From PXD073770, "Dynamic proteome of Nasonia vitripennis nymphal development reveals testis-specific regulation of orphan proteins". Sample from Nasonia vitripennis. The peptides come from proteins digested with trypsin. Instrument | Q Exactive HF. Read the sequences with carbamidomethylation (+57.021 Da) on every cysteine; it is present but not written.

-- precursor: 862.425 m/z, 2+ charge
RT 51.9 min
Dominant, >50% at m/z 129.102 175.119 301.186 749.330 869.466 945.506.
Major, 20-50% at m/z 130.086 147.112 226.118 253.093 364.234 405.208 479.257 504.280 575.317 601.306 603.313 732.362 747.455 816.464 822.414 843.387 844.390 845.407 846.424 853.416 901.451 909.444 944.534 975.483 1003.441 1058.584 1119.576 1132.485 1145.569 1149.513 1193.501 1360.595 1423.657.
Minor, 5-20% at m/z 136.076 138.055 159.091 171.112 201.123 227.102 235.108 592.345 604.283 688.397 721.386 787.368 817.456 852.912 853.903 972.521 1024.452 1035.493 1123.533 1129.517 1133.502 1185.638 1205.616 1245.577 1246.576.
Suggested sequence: LIHDIESEADWNPGK
Confidence: 90%
Chemical formula: C76H114N20O26
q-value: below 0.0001
Observed mass: 1722.835 Da
Order taken from the database: S7-E8, A9-D10, W11-N12, P13-G14
Peak annotations:
ion	m/z
y3	301.186
y13++	749.330
y1-H2O	129.102
b4	479.257
parent-H2O++	853.416
b3	364.234
y12	1360.595
y10	1132.485
y1	147.112
y5	601.306
y9	1003.441
y1-NH3	130.086
b12	1423.657
b10	1123.533
b5	592.345
immonium W	159.091
parent-NH3++	853.903
y11 13C	1246.576
y11	1245.577
b6	721.386
y7	787.368
Probably mixed in: SNTGSAM(+15.99)LEQLAVTER (2+), giving y1 175.119, y3 405.208, y4 504.280, y5 575.317, y6 688.397, y9 1058.584, y10 1205.616